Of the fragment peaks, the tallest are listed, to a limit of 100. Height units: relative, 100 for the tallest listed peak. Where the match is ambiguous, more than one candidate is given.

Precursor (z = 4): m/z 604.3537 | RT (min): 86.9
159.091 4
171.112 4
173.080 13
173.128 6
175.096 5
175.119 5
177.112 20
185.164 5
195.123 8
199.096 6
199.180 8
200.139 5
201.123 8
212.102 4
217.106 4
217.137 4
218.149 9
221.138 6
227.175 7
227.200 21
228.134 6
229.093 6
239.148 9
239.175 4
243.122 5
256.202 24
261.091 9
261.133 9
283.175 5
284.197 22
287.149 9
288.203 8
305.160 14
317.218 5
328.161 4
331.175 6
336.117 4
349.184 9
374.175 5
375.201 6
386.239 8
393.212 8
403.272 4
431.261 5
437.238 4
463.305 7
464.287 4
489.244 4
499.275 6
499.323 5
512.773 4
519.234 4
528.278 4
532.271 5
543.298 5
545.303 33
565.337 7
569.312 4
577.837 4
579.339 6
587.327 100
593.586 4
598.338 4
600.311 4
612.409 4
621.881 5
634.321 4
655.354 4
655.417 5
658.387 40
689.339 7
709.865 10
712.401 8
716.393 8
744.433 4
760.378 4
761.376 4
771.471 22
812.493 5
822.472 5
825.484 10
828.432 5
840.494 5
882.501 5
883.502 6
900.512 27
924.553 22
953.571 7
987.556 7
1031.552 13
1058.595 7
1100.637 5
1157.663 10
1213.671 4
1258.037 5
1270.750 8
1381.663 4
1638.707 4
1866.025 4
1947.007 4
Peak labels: 218.149 is y2 +AK, 317.218 is y3 +V, 658.387 is y6 +INN, 771.471 is y7 +L, 386.239 is y7^2, 900.512 is y8 +E, 1031.552 is y9 +M, 171.112 is b2 +IG, 284.197 is b3 +L, 431.261 is b4 +F, 545.303 is b6 +GG, 1058.595 is b12, 1157.663 is b13 +V, 579.339 is b13^2, 1270.750 is b14 +L, 200.139 is y2-H2O, 201.123 is y2-NH3, 528.278 is y5-NH3, 882.501 is y8-H2O, 598.338 is b7-H2O, 655.354 is b8-H2O, 256.202 is a3, 403.272 is a4, 228.134 is int AGV, 328.161 is int NNV, 374.175 is int IME, 375.201 is int GLFG, 883.502 is y8-H2O 13C
Peptide: IGLFGGAGVGKTVLIMELINNVAK
Certainty: very strong, 99%
PTMs: none
Formula: C110H188N28O30S
Calculated mass: 2413.3767 Da
Error: +3.7 ppm
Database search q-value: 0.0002
Precursor neutral mass: 2413.386 Da

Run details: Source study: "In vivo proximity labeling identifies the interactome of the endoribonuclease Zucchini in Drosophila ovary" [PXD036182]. Taxon: Drosophila melanogaster. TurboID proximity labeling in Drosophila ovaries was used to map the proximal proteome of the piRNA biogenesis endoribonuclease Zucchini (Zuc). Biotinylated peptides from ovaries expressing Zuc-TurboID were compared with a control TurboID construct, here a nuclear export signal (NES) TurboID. Protease: trypsin. Data were collected with HCD fragmentation on Orbitrap Eclipse.